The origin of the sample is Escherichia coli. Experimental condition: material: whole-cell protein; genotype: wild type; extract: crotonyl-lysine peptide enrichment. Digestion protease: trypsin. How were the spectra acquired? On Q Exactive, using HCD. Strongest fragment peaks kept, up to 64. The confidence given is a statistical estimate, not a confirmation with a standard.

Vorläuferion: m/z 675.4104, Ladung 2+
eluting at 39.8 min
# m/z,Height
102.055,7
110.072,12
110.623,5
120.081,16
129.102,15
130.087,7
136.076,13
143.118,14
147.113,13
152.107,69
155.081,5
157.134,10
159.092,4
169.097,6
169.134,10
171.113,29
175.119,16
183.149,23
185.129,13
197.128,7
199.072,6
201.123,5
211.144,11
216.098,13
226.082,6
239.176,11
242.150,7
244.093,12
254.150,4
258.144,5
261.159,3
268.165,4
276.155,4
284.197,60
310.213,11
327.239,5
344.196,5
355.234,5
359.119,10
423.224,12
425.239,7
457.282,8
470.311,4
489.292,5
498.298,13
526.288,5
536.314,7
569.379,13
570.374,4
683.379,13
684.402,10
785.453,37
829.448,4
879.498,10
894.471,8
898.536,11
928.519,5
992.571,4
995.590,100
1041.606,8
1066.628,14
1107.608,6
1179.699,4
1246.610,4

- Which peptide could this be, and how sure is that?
  GLLAPITDVVK[Crotonyl]R
How sure: secure, 99%

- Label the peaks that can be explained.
  143.118 -> a2 | 157.134 -> internal LA-28 | 169.097 -> internal AP | 171.113 -> b2 | 175.119 -> y1 | 183.149 -> internal PI-28 | 185.129 -> internal LA | 211.144 -> internal PI | 284.197 -> b3 | 327.239 -> a4 | 355.234 -> b4 | 470.311 -> y3 | 489.292 -> y8-18(2+) | 498.298 -> y8(2+) | 526.288 -> internal PITDV | 569.379 -> y4 | 684.402 -> y5 | 785.453 -> y6 | 898.536 -> y7 | 995.590 -> y8 | 1066.628 -> y9